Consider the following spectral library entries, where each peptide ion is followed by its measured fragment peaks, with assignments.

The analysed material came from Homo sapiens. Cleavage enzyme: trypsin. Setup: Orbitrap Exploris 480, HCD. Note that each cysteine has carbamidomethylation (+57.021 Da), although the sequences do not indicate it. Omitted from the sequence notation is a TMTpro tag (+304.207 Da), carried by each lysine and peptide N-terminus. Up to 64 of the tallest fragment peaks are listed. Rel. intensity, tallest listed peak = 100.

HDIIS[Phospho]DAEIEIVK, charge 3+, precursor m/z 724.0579
ion at 110.071, 22.9 "imm. H"; ion at 120.081, 10.3; ion at 136.076, 6.0; ion at 197.129, 7.6; ion at 201.087, 4.9 "int(AE)"
ion at 215.139, 9.4 "int(EI-CO)"; ion at 230.170, 9.6; ion at 232.177, 4.3; ion at 235.120, 7.0; ion at 243.134, 10.7 "int(EI)"
ion at 279.154, 19.5 "b2++"; ion at 298.140, 5.4; ion at 305.214, 10.9 "cleaved tag"; ion at 321.698, 17.9; ion at 323.226, 3.6
ion at 335.695, 20.7 "b3++"; ion at 378.242, 3.8; ion at 385.135, 6.4; ion at 388.288, 5.4; ion at 392.238, 11.7 "b4++"
ion at 426.749, 11.2 "b5-H3PO4++"; ion at 442.274, 14.7 "b1"; ion at 448.272, 5.9; ion at 451.320, 86.0 "y1"; ion at 484.262, 94.3 "b6-H3PO4++"
ion at 498.222, 8.8; ion at 505.781, 6.4; ion at 519.780, 56.6 "b7-H3PO4++"; ion at 533.251, 19.9 "b6++"; ion at 548.373, 13.9
ion at 549.387, 4.2; ion at 550.388, 80.2 "y2"; ion at 557.300, 45.9 "b2"; ion at 562.349, 4.4; ion at 568.770, 12.4 "b7++"
ion at 570.305, 17.0; ion at 575.295, 9.1; ion at 584.302, 100.0 "b8-H3PO4++"; ion at 611.306, 4.4; ion at 612.348, 11.6
ion at 617.841, 5.4; ion at 619.292, 3.8; ion at 631.842, 3.6; ion at 633.291, 21.7 "b8++"; ion at 640.845, 9.0 "b9-H3PO4++"
ion at 642.388, 5.0 "a3"; ion at 663.472, 34.3 "y3"; ion at 666.322, 4.6; ion at 669.400, 4.5; ion at 670.384, 46.5 "b3"
ion at 675.852, 6.6; ion at 705.368, 8.1 "b10-H3PO4++"; ion at 716.464, 4.9; ion at 773.418, 4.7; ion at 774.503, 6.9 "y4-H2O"
ion at 783.469, 13.7 "b4"; ion at 792.516, 33.5 "y4"; ion at 886.503, 4.9; ion at 905.598, 10.2 "y5"; ion at 933.029, 4.8
ion at 967.518, 10.7 "b6-H3PO4"; ion at 1038.553, 6.8 "b7-H3PO4"; ion at 1139.608, 5.1; ion at 1167.595, 16.7 "b8-H3PO4"
Confidence: 0.99

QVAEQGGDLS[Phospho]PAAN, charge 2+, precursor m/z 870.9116
ion at 139.087, 6.6; ion at 141.102, 12.8 "int(PA-CO)"; ion at 167.082, 11.8; ion at 169.097, 27.7 "int(PA)"; ion at 187.071, 7.0 "y2-NH3"
ion at 195.077, 6.2; ion at 204.098, 15.3 "y2"; ion at 230.170, 7.3; ion at 233.181, 7.0; ion at 238.119, 22.3
ion at 240.134, 22.0 "int(PAA)"; ion at 252.171, 17.5; ion at 265.059, 8.3 "int(S[Phospho]P)"; ion at 280.166, 9.3; ion at 305.215, 8.9 "cleaved tag"
ion at 309.157, 6.4; ion at 336.095, 11.7 "int(S[Phospho]PA)"; ion at 337.152, 5.3; ion at 351.203, 5.7; ion at 355.161, 6.8 "y4-NH3"
ion at 366.715, 5.9; ion at 372.188, 30.3 "y4"; ion at 388.290, 5.2; ion at 405.279, 9.2 "a1"; ion at 422.241, 6.1
ion at 424.219, 5.4; ion at 433.273, 57.7 "b1"; ion at 441.210, 8.1 "y5-H3PO4"; ion at 451.318, 11.0; ion at 459.255, 8.1
ion at 481.241, 8.8; ion at 504.348, 9.7 "a2"; ion at 532.341, 66.6 "b2"; ion at 554.294, 6.6 "y6-H3PO4"; ion at 580.273, 5.3
ion at 603.379, 61.0 "b3"; ion at 627.325, 9.6; ion at 648.362, 11.4; ion at 653.344, 7.4; ion at 661.854, 38.4
ion at 670.860, 100.0; ion at 684.857, 19.8; ion at 693.400, 7.9; ion at 704.424, 10.6 "a4"; ion at 711.372, 9.5
ion at 720.378, 6.7; ion at 732.421, 75.0 "b4"; ion at 749.449, 8.3; ion at 761.451, 6.4; ion at 821.947, 8.2
ion at 822.469, 20.0; ion at 830.974, 9.8; ion at 831.478, 14.7; ion at 860.481, 44.1 "b5"; ion at 917.500, 24.6 "b6"
ion at 974.523, 24.3 "b7"; ion at 1071.540, 9.0 "b8-H2O"; ion at 1072.527, 6.5 "b8-NH3"; ion at 1089.550, 86.5 "b8"; ion at 1202.642, 7.7 "b9"
ion at 1271.658, 39.3 "b10-H3PO4"; ion at 1482.807, 6.3; ion at 1483.783, 10.8; ion at 1488.815, 5.6
Confidence: 0.99

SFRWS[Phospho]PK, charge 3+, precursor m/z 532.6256
ion at 110.071, 100.0; ion at 120.081, 10.3 "imm. F"; ion at 159.092, 7.7 "imm. W"; ion at 230.171, 17.4; ion at 233.180, 5.3
ion at 258.099, 16.3; ion at 267.109, 9.2; ion at 305.214, 19.4 "cleaved tag"; ion at 320.136, 13.6; ion at 323.225, 20.4
ion at 341.137, 9.3; ion at 348.212, 30.0 "b3++"; ion at 372.894, 9.0; ion at 388.287, 12.2; ion at 392.247, 7.7 "b1"
ion at 418.300, 5.7; ion at 418.580, 13.5; ion at 427.912, 17.6; ion at 451.320, 20.0 "y1"; ion at 461.304, 21.8
ion at 461.929, 6.7; ion at 462.785, 12.7; ion at 470.924, 15.3; ion at 471.261, 20.9; ion at 471.300, 14.6
ion at 475.762, 58.1 "b5-H3PO4++"; ion at 484.768, 6.3; ion at 499.965, 30.0 "parent-H3PO4+++"; ion at 505.313, 5.4; ion at 505.970, 24.7
ion at 512.817, 21.7; ion at 539.314, 6.1 "b2"; ion at 548.373, 44.2 "y2"; ion at 558.837, 72.2; ion at 561.296, 5.6
ion at 572.834, 42.7; ion at 662.874, 5.3; ion at 668.874, 5.9; ion at 669.378, 18.1; ion at 670.882, 27.7
ion at 671.383, 32.2; ion at 671.886, 36.0; ion at 676.403, 8.6; ion at 678.384, 11.2 "b3-NH3"; ion at 679.886, 14.9
ion at 793.391, 7.9; ion at 795.401, 10.0; ion at 804.435, 5.6; ion at 950.514, 5.1 "b5-H3PO4"; ion at 960.544, 7.3
ion at 1113.597, 5.1; ion at 1175.615, 10.3; ion at 1177.614, 9.4; ion at 1183.631, 17.6; ion at 1185.643, 15.3
ion at 1187.645, 22.0; ion at 1189.648, 16.4; ion at 1195.619, 5.9; ion at 1201.646, 5.7; ion at 1203.645, 7.9
ion at 1205.662, 6.7; ion at 1207.661, 7.2; ion at 1211.634, 6.0; ion at 1213.627, 5.2
Confidence: 0.99